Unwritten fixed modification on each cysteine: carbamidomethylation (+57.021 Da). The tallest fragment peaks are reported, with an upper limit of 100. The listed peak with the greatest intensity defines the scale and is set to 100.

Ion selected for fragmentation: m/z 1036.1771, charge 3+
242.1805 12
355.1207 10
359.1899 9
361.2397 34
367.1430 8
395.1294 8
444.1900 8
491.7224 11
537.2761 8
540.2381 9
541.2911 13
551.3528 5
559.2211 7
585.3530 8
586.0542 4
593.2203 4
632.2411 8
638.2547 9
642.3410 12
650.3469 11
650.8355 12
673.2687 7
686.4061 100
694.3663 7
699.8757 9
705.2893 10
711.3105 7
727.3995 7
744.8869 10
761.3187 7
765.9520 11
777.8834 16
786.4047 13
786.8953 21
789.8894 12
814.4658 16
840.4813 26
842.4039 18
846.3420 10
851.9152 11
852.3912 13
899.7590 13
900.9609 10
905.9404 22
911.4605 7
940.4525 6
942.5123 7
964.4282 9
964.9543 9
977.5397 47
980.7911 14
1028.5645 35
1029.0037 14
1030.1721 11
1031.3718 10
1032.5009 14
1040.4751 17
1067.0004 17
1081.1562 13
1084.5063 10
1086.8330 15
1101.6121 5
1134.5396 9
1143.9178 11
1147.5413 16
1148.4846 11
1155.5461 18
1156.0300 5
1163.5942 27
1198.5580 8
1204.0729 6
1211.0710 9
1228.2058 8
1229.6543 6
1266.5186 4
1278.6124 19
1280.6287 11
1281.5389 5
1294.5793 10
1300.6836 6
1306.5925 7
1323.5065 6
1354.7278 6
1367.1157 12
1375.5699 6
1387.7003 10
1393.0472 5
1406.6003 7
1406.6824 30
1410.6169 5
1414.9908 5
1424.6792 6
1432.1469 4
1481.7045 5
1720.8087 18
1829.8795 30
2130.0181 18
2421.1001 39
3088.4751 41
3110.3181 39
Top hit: KILEENITSAEASGEQQDGEYQPEVTLK
Certainty: 90%
Chemical formula: C132H212N34O52
Theoretical neutral mass: 3105.4990 Da
Error: +3.4 ppm
Share of listed intensity explained: 42%
Species: Mus musculus
Neutral mass: 3105.509 Da
Residues whose order the peaks leave open: K1-N6, T8-S9, A10-A12, G14-E15, G19-E20, P23-V25, T26-K28
Labelled peaks: 361.24 y3, 686.41 y6, 814.47 y7, 977.54 y8, 1163.59 y10, 1278.61 y11, 1406.68 y12, 1720.81 y15, 727.40 b6, 840.48 b7, 1028.56 b9, 650.35 b12^2, 786.90 b15^2, 2130.02 b20, 2421.10 b22, 1211.07 b22^2, 851.92 y15-H2O^2, 852.39 y15-NH3^2, 1424.68 y26-NH3^2, 541.29 b10-H2O^2, 777.88 b15-H2O^2, 842.40 b16-NH3^2, 905.94 b17-H2O^2, 1030.17 precursor-H2O^3

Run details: Sample origin: Mus musculus. Sample details: material: sperm from caudal epididymis; time: 8 weeks old; multiplexed genotypes: Tmem232 knockout and wild type. Protease for the digest: trypsin. The peptides were measured on timsTOF Pro. Fragment m/z values are singly charged equivalents where a charge could be assigned, and as recorded otherwise.